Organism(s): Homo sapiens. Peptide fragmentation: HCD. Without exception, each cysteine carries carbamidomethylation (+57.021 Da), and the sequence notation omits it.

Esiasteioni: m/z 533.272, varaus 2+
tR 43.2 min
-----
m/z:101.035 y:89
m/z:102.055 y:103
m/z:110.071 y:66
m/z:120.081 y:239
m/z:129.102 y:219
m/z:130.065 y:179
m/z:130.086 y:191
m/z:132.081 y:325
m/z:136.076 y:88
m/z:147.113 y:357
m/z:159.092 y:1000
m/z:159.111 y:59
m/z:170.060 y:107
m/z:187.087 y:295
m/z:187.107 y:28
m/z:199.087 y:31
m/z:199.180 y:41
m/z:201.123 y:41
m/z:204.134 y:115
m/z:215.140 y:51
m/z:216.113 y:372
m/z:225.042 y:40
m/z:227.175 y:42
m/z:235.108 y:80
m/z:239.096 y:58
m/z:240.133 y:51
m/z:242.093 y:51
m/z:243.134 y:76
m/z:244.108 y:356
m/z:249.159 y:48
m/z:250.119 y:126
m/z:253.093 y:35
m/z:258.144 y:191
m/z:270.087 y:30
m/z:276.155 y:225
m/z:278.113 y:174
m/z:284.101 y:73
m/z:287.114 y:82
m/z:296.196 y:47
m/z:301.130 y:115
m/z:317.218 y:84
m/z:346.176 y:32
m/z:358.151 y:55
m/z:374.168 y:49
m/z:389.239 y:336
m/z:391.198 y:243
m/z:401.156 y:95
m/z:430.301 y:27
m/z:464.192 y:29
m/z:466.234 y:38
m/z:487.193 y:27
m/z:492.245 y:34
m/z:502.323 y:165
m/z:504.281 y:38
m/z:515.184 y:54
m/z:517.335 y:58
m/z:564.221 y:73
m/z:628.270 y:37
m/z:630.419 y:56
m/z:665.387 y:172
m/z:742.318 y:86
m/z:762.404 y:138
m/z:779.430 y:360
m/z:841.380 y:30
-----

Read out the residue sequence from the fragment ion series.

Neutral mass 1064.529 Da (precursor m/z 533.272, 2+).

y series from the C-terminal end, starting value H2O + H+ (19.018):
y1 147.113: +128.095 = K
y2 276.155: +129.042 = E
y3 389.239: +113.084 = L/I
y4 502.323: +113.084 = L/I
y5 665.387: +163.064 = Y
y6 779.430: +114.043 = N
From the last y ion to the whole peptide (MH+): 286.11 = an open gap

Beginning at a proton (1.007), read the b ions from the N-terminus:
b1 101.035: +100.028 = G with the terminal +43.01
b2 287.114: +186.079 = W
b3 401.156: +114.042 = N
b4 564.221: +163.065 = Y

Answer: the peptide is [Carbamyl]-GWNYILEK, with calculated mass 1064.529 Da. These steps cannot tell L from I.

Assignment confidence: very strong
Peak labels:
| m/z | ion |
|---|---|
| 101.035 | b1 |
| 102.055 | imm E |
| 129.102 | y1-H2O |
| 130.086 | y1-NH3 |
| 136.076 | imm Y |
| 147.113 | y1 |
| 159.092 | imm W |
| 199.180 | internal IL-CO |
| 215.140 | internal LE-CO |
| 227.175 | internal IL |
| 243.134 | internal LE |
| 250.119 | internal NY-CO |
| 258.144 | y2-H2O |
| 276.155 | y2 |
| 278.113 | internal NY |
| 287.114 | b2 |
| 301.130 | internal WN |
| 389.239 | y3 |
| 391.198 | internal NYI |
| 401.156 | b3 |
| 464.192 | internal WNY |
| 502.323 | y4 |
| 504.281 | internal NYIL |
| 564.221 | b4 |
| 665.387 | y5 |
| 762.404 | y6-NH3 |
| 779.430 | y6 |